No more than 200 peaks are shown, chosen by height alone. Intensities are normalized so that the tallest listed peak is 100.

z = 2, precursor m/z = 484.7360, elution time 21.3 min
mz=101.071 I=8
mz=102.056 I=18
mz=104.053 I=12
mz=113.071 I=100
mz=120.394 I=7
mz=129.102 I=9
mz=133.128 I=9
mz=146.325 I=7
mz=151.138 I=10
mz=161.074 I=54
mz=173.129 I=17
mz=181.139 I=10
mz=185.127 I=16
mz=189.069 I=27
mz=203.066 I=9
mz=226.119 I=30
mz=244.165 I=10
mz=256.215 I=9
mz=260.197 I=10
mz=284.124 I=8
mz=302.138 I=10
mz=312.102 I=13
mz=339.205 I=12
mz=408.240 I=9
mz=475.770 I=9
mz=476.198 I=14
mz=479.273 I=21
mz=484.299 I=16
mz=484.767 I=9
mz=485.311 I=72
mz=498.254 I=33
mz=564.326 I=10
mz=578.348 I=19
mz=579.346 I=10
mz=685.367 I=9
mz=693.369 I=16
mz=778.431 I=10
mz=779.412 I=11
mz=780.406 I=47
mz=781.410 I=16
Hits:
* GMSDVAQEK(+4) (confident, 99%)
Theoretical neutral mass: 967.4583 Da
Matched intensity: 38%
Bonds covered: 6 of 8
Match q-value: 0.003
Protein match: Protein flightless-1 homolog (FLII, Q13045)
Position in protein: 448-456
Neutral mass: 967.457 Da
Explained peaks: a2 (161.07); y7 (780.41); b2 (189.07); y4 (479.27); y5 (578.35); imm. E (102.06); y6 (693.37); y7 isotope (781.41); imm. M (104.05); SDV internal (302.14); y1 (151.14); y3 (408.24); y1-H2O (133.13); SDV-H2O internal (284.12); imm. Q (101.07)

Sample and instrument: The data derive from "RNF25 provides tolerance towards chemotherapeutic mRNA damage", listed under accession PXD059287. Species sampled: Homo sapiens. Experimental condition: strain: HAP1; material: cells; dose: 5 µM; time: 4 hours; extract: diGly (ubiquitin remnant) peptide enrichment. enzyme=trypsin. Acquisition: HCD on Q Exactive Plus.